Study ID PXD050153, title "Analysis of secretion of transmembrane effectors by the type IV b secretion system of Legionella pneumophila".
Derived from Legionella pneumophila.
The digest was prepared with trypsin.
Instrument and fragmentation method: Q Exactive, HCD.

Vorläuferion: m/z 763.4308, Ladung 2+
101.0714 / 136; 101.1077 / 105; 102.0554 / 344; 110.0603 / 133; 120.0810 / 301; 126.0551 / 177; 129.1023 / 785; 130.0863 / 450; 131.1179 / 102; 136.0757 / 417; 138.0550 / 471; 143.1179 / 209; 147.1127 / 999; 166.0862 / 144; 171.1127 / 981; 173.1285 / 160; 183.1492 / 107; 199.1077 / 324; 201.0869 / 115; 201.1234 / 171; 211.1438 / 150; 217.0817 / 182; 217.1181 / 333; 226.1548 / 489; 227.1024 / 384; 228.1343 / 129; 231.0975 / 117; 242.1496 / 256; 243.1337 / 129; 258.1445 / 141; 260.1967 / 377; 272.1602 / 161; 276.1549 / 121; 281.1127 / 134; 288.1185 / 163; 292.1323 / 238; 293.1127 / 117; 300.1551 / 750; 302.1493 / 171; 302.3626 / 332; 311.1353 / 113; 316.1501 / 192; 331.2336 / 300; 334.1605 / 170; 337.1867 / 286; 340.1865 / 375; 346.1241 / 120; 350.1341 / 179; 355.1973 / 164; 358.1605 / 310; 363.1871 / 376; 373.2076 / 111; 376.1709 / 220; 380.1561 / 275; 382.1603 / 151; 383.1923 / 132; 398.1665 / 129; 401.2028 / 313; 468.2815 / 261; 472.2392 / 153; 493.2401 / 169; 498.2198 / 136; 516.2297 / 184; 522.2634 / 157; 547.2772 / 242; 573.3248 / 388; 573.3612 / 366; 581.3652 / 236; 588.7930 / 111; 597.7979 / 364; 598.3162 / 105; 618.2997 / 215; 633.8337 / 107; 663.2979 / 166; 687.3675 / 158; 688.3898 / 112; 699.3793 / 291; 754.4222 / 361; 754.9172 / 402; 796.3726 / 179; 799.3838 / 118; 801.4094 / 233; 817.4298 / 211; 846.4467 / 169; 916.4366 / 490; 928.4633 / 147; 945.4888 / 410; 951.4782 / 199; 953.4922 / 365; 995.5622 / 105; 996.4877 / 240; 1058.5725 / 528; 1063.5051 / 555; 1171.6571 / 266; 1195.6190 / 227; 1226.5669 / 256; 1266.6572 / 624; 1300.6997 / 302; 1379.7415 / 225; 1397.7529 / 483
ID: KPEIIQEDLEAIK
Posterior probability: 0.99
Modifications: none; Molecular formula: C68H116N16O23; Error: +4.7 ppm; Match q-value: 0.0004; Protein match: 2Fe-2S iron-sulfur cluster binding domain-containing protein (JBK99_16090, A0AAN5Q3G8); Protein positions: 556-568; Taxon: Legionella pneumophila; Measured neutral mass: 1524.847 Da
Assignments:
ion	m/z
y1	147.1127
y2	260.1967
y3	331.2336
y5	573.3612
y6	688.3898
y7	817.4298
y8	945.4888
y9	1058.5725
y10	1171.6571
y11	1300.6997
y12	1397.7529
y12²⁺	699.3793
b2	226.1548
b3	355.1973
b4	468.2815
b5	581.3652
b8	953.4922
b10	1195.6190
b10²⁺	598.3162
b11	1266.6572
b11²⁺	633.8337
b12	1379.7415
y1-H2O	129.1023
y1-NH3	130.0863
y8-NH3	928.4633
b3-H2O	337.1867
a1	101.1077
precursor-H2O²⁺	754.4222
precursor-NH3²⁺	754.9172
int PEI	340.1865
int EDL	358.1605
immonium Q	101.0714
immonium E	102.0554